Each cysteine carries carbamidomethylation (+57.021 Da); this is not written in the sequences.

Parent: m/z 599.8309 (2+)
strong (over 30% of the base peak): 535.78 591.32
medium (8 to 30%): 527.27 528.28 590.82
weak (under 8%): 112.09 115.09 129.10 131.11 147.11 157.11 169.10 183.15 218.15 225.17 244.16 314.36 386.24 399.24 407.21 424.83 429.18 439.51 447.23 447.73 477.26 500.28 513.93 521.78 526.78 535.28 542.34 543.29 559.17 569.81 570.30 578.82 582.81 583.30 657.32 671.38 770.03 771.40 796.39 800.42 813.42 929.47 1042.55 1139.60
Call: RIEEERPAAK
Confidence: 99%
Molecular formula: C50H87N17O17; Calculated monoisotopic mass: 1197.6466 Da; Precursor mass error: +0.6 ppm; Bond coverage: 8 of 9; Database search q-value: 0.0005; Source protein: Gst-related protein (C7S16_2266, A0AAW9CZB7); Location: 192-201; Protein's organism: Burkholderia thailandensis; Residues the ladder does not order: P7-A8
Ion assignments: 112.09 (immonium R-NH3), 129.10 (y1-H2O), 147.11 (y1), 169.10 (PA internal), 218.15 (y2), 386.24 (y4), 399.24 (b3), 407.21 (b6²⁺), 447.23 (b7-NH3²⁺), 521.78 (y9²⁺), 526.78 (b9²⁺), 528.28 (b4), 542.34 (y5), 590.82 (p-H2O²⁺), 591.32 (p-NH3²⁺), 657.32 (b5), 671.38 (y6), 796.39 (b6-NH3), 800.42 (y7), 813.42 (b6), 929.47 (y8), 1042.55 (y9)

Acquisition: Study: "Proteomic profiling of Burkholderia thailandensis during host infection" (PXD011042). The study's record names Homo sapiens and Burkholderia thailandensis. Conditions of this sample: extract: total lysate (input); fraction: gel band 9. The protease used was trypsin. Instrument: Q Exactive.